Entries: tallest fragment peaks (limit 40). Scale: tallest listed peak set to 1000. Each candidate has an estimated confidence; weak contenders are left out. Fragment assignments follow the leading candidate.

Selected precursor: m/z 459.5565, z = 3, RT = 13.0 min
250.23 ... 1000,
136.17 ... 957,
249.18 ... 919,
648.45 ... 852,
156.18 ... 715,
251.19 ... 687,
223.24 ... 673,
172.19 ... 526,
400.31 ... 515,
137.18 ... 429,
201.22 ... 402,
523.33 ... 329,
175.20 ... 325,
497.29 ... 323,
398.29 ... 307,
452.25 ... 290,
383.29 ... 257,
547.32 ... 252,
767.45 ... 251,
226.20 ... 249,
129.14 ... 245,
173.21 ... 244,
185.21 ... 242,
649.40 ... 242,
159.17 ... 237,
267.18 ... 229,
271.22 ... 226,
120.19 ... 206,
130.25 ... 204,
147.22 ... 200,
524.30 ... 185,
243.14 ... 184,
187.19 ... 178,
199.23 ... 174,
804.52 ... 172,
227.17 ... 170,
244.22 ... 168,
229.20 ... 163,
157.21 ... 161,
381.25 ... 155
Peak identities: 156.18 [y1]; 398.29 [y3]; 497.29 [y4]; 249.18 [y4²⁺]; 452.25 [b4]; 523.33 [b5]; 767.45 [b7]; 547.32 [b10²⁺]; 267.18 [y2-NH3]; 381.25 [y3-NH3]; 223.24 [a2]
Best hit: HISNAEDIVNQH 0.99
PTMs: none; Monoisotopic mass: 1375.6480 Da; Error: -0.3 ppm; Order not shown by the fragments: H1-N4, E6-D7

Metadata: This sample is of Apis mellifera origin. The sample: material: hemocytes; extract: cell-surface tryptic shaving peptides. Proteolytic enzyme: trypsin. The instrument was Orbitrap Exploris 240, and the fragmentation method was HCD. The fragment scans are low resolution (about ±0.5 m/z).